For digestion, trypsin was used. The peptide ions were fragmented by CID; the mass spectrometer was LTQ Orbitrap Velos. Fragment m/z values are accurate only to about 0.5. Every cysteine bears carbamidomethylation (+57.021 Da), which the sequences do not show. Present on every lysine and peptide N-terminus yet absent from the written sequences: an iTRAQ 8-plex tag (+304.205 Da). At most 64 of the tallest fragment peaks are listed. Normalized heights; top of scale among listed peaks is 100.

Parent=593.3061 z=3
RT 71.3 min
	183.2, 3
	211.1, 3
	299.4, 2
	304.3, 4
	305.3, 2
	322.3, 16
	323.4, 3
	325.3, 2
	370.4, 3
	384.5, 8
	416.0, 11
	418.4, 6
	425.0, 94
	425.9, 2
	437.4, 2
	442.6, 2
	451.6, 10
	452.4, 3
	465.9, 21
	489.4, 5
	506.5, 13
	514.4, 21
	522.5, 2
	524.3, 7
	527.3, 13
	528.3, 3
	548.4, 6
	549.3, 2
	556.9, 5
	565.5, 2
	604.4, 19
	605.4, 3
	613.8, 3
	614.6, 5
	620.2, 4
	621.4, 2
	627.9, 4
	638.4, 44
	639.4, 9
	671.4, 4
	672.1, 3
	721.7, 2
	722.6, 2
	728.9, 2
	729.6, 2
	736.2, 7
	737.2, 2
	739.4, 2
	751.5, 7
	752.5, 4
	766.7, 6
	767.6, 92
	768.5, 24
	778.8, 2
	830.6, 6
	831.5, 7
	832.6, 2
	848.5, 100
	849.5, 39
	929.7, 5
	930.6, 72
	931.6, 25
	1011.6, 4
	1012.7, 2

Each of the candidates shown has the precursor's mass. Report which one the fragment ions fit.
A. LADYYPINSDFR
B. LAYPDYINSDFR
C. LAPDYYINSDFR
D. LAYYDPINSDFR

Option A: LADYYPINSDFR.

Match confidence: 0.99
Peaks accounted for:
y(2)+	322.3
y(3)+	437.4
y(4)+	524.3
y(5)+	638.4
y(6)+	751.5
y(7)+	848.5
y(7)++	425.0
y(8)+	1011.6
y(8)++	506.5
b(1)+	418.4
b(2)+	489.4
b(3)+	604.4
b(4)+	767.6
b(4)++	384.5
b(5)+	930.6
b(5)++	465.9
b(6)++	514.4
b(8)++	627.9
b(9)++	671.4
y(7)-NH3+	831.5
y(7)-H2O++	416.0
b(3)+ isotope	605.4
y(5)+ isotope	639.4
y(6)+ isotope	752.5
b(4)+ isotope	768.5
y(7)-NH3+ isotope	832.6
y(7)+ isotope	849.5
b(5)+ isotope	931.6
y(8)+ isotope	1012.7